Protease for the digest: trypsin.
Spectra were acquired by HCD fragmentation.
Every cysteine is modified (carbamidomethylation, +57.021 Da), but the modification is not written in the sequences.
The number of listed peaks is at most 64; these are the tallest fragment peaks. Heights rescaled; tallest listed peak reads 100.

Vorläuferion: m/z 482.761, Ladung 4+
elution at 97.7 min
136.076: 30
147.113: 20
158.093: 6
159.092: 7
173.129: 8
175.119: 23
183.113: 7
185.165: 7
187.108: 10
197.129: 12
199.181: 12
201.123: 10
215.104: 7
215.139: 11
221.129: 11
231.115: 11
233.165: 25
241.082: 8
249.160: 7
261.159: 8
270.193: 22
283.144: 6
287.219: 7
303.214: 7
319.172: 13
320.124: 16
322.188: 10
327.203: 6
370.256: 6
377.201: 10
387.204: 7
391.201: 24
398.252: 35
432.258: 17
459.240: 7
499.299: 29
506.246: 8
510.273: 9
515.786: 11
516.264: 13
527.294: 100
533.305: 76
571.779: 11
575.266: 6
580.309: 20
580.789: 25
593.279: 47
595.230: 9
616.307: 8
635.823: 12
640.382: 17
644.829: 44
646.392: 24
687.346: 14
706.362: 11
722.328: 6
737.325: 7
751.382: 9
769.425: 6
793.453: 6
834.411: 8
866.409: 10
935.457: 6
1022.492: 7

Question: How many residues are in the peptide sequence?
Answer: Number of residues: 15.

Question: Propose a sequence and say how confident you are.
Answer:
1) RLQEIEELEREAERK: very strong, 99%

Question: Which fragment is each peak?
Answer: 147.113 (y1), 270.193 (b2), 303.214 (y2), 370.256 (a3), 387.204 (y9+++), 398.252 (b3), 432.258 (y3), 459.240 (y7++), 499.299 (a4), 510.273 (b4-NH3), 515.786 (y8++), 527.294 (b4), 580.309 (y9++), 635.823 (y10-H2O++), 640.382 (b5), 644.829 (y10++), 769.425 (b6)

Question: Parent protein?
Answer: SRSF protein kinase 2 (SRPK2, P78362), residues 286 to 300.

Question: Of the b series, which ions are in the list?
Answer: b2, b3, b4, b5 and b6.

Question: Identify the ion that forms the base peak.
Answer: Ion: b4. m/z: 527.294. Corresponds to the first 4 residues (RLQE), charge 1+.